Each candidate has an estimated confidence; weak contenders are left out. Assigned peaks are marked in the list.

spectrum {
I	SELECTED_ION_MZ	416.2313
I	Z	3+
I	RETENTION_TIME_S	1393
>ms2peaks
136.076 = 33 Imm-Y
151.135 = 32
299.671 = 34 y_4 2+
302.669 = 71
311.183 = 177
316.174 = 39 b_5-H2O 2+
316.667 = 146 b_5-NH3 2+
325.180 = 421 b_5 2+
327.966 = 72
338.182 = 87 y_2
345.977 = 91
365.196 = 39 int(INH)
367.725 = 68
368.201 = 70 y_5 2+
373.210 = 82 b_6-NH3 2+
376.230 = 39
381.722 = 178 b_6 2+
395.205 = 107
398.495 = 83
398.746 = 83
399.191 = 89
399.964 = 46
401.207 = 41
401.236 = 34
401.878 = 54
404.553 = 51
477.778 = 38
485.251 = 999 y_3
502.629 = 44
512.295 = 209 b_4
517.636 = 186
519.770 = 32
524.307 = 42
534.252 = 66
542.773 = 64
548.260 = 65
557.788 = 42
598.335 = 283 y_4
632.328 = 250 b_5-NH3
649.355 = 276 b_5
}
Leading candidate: RQINHIFYR
Certainty: near certain
Next best: nothing close
Elemental formula: C57H87N19O13 | Precursor error: -0.8 ppm | Matched intensity: 65% | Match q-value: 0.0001 | Precursor neutral mass: 1245.672 Da | Residues the ladder does not order: R1-N4, Y8-R9

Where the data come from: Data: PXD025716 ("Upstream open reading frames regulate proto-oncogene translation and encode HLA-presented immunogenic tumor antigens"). Origin (species): Homo sapiens. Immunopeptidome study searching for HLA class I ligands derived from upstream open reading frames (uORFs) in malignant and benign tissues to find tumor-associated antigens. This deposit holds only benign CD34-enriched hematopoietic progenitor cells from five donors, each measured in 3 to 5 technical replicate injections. Recorded for this sample: material: CD34-enriched hematopoietic progenitor cells from mobilized blood; clinical group: benign (no hematological malignancy); extract: HLA class I peptides (W6/32 immunoaffinity); method: nano-LC-MS/MS, Orbitrap Fusion Lumos, CID, positive. No protease was added before measurement. Fragmentation type: CID.